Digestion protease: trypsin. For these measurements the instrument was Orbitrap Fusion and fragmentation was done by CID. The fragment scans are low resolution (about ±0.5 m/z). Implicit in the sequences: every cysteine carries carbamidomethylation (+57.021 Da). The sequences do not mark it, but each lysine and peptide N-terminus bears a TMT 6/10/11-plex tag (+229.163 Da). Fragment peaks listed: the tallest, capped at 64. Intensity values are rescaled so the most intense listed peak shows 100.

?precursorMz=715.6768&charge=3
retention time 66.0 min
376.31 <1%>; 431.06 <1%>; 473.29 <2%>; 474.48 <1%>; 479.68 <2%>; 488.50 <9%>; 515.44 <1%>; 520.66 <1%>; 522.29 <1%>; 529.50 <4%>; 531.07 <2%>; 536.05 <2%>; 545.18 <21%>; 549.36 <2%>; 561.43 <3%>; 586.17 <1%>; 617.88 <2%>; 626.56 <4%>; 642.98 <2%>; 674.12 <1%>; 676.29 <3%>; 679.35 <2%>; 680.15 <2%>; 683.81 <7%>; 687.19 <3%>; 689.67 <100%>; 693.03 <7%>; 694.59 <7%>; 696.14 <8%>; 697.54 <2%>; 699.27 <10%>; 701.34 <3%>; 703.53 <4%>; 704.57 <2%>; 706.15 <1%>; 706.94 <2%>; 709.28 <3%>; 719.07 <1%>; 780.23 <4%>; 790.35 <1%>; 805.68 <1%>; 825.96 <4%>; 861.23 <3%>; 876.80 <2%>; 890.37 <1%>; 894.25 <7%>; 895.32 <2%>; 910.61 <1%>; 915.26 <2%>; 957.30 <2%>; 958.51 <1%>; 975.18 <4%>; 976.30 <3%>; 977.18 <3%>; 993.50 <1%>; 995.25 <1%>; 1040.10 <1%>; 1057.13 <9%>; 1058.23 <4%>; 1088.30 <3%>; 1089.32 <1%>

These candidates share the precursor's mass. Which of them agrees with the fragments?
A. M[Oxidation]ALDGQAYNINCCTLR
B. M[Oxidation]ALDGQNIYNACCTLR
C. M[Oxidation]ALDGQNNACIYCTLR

B (M[Oxidation]ALDGQNIYNACCTLR). Compare the matched b and y ions: 7 for A, 14 for B and 9 for C.

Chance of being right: 99%
Peak assignments:
  709.28 y5+
  780.23 y6+
  894.25 y7+
  1057.13 y8+
  706.94 y11++
  676.29 b4+
  861.23 b6+
  975.18 b7+
  488.50 b7++
  1088.30 b8+
  545.18 b8++
  895.32 y7+ M+1
  976.30 b7+ M+1
  1058.23 y8+ M+1
  1089.32 b8+ M+1